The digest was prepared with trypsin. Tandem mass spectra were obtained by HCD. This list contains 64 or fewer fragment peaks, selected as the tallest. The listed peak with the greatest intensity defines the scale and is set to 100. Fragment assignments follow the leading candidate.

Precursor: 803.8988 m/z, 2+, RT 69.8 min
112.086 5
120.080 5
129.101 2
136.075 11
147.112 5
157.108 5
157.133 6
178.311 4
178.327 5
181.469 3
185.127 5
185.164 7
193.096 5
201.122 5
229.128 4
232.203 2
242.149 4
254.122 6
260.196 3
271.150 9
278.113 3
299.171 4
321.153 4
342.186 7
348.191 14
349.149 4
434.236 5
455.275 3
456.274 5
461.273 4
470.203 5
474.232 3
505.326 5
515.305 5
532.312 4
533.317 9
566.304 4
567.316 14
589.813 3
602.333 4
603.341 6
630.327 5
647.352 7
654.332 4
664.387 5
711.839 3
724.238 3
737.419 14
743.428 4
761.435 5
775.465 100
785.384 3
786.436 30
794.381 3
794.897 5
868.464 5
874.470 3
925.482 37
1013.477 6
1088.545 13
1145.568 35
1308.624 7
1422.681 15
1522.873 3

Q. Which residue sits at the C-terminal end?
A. The residue is lysine (K).

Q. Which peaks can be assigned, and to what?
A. y1-H2O = 129.101, immonium Y = 136.075, y1 = 147.112, a2 = 157.133, b2 = 185.127, b3 = 242.149, y2 = 260.196, internal GGY = 278.113, b4 = 299.171, internal AGGY = 349.149, y5 = 567.316, y14 2+ = 711.839, y7 = 737.419, prec-H2O 2+ = 794.897, y8 = 868.464, y9 = 925.482, y10 = 1088.545, y11 = 1145.568, y12 = 1308.624, y14 = 1422.681

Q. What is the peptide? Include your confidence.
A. {"LAGGYGYGMGIGSYLK": 0.99}

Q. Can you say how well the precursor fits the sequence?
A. Computed m/z 803.9003, giving -1.9 ppm error.

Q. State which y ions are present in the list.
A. y1, y2, y5, y7, y8, y9, y10, y11, y12 and y14.